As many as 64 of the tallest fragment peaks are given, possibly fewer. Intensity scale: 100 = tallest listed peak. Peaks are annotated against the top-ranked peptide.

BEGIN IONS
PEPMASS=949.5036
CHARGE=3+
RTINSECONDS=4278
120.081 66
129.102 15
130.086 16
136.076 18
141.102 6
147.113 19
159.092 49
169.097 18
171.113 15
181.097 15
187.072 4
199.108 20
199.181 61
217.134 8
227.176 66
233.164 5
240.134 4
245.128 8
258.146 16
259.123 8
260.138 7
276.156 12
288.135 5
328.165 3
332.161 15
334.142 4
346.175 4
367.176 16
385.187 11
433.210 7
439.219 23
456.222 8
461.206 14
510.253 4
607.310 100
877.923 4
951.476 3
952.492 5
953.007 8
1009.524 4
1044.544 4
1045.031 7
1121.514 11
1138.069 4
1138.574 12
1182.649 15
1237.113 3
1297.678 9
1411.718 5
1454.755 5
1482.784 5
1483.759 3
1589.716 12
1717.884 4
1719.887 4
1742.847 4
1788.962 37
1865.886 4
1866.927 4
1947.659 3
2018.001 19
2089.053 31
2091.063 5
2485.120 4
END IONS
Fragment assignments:
- y5, 607.310
- F immonium, 120.081
- b2, 227.176
- a2, 199.181
- W immonium, 159.092
- y16, 1788.962
- y19, 2089.053
- y3, 439.219
- int PT, 199.108
- y18, 2018.001
- y1, 147.113
- int PA, 169.097
- Y immonium, 136.076
- y2-H2O, 258.146
- int PTW-H2O, 367.176
- y1-NH3, 130.086
- int PT-CO, 171.113
- int PAY, 332.161
- int PT-H2O, 181.097
- y1-H2O, 129.102
- y2, 276.156
- int PTW, 385.187
- y2-NH3, 259.123
- int PTWA, 456.222
- int FP, 245.128
- int FP-CO, 217.134
- y19²⁺, 1045.031
- int TW-CO, 260.138
- int PA-CO, 141.102
- y17²⁺, 952.492
- int TW, 288.135
- b17, 1866.927
- int N[+0.9840]A, 187.072
- int FPT, 346.175
- y4, 510.253
- y20²⁺, 1138.069
- y18²⁺, 1009.524
- y15, 1717.884
- int FPT-H2O, 328.165
- y22²⁺, 1237.113
Peptide call: ILFPTWANN[+0.9840]ANAEIRPGFLIPAYEK
Est. probability: 65%
Other contenders: ILFPTWANNAN[+0.9840]AEIRPGFLIPAYEK (prob. 25%)
The peaks do not settle the modification site.

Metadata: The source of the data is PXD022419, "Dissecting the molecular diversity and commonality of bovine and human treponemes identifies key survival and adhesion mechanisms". The protein sample was treated with trypsin for digestion. Recorded on Q Exactive.